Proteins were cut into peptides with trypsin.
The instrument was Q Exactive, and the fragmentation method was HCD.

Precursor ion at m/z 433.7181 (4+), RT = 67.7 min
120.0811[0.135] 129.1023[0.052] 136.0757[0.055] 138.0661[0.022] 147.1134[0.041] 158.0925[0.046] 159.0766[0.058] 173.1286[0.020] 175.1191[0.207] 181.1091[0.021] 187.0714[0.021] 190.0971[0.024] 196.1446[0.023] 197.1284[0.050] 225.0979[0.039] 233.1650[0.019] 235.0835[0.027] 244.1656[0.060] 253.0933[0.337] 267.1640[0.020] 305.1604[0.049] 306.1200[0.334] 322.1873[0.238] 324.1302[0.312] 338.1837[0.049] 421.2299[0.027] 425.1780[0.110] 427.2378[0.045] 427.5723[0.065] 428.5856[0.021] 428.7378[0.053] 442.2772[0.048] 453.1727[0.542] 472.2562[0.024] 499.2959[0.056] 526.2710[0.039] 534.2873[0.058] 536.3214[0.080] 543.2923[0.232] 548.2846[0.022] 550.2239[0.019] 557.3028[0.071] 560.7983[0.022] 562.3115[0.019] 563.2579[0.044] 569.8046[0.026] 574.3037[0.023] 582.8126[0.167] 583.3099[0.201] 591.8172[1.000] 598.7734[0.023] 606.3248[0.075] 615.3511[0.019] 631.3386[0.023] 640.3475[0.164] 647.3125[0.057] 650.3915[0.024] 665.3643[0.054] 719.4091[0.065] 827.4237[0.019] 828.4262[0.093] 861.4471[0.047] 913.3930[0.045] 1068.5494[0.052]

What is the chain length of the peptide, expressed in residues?
14 amino acid residues.

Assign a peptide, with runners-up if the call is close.
  HDAEPPTRYETLFR [high, 99%]

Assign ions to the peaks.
{"immonium F": 120.0811, "immonium Y": 136.0757, "y1-NH3+": 158.0925, "int(DA-CO)": 159.0766, "y1+": 175.1191, "int(DA)": 187.0714, "a2+": 225.0979, "b2-H2O+": 235.0835, "b2+": 253.0933, "y2-NH3+": 305.1604, "b3-H2O+": 306.1200, "y2+": 322.1873, "b3+": 324.1302, "a4+": 425.1780, "y10+++": 427.2378, "y10+++ isotope": 427.5723, "b4+": 453.1727, "y8-H2O++": 534.2873, "y4+": 536.3214, "y8++": 543.2923, "b5+": 550.2239, "y9-H2O++": 582.8126, "y9-NH3++": 583.3099, "y9++": 591.8172, "b10++": 598.7734, "y10-H2O++": 631.3386, "y10++": 640.3475, "int(PTRYE)": 647.3125, "y5+": 665.3643, "y6+": 828.4262, "y8-NH3+": 1068.5494}